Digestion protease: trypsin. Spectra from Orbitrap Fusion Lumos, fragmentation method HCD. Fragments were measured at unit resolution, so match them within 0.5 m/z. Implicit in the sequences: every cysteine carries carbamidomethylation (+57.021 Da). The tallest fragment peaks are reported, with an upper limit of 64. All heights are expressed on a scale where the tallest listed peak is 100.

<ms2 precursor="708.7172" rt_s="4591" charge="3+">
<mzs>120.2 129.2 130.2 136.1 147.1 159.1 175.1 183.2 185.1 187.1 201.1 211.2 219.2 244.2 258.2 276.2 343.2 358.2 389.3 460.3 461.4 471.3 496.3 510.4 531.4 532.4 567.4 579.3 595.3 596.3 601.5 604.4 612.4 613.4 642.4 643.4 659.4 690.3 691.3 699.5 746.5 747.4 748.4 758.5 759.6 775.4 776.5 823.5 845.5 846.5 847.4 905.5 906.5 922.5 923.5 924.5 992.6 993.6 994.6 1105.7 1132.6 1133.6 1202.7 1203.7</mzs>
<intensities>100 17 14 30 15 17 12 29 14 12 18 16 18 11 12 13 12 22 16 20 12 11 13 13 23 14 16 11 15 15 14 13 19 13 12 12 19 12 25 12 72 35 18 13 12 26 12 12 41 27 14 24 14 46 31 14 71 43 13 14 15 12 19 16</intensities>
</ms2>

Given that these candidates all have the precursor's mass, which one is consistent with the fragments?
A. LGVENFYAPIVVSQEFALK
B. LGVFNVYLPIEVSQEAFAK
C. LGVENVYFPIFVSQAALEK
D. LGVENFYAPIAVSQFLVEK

Best fit: C

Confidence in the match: high, 99%
Ion assignments:
120.2 → immonium F
746.5 → y7
992.6 → y9
922.5 → b8
993.6 → y9 13C
845.5 → y8
747.4 → y7 13C
923.5 → b8 13C
136.1 → immonium Y
846.5 → y8 13C
775.4 → b7
905.5 → b8-NH3
531.4 → y5
460.3 → y4
1202.7 → y11
612.4 → b6
659.4 → y6
129.2 → y1-H2O
1203.7 → y11 13C
389.3 → y3
1132.6 → b10
595.3 → b6-NH3
147.1 → y1
906.5 → b8-NH3 13C
1105.7 → y10
510.4 → b9^2
276.2 → y2
496.3 → b5-NH3
258.2 → y2-H2O
642.4 → y6-NH3
776.5 → b7 13C
1133.6 → b10 13C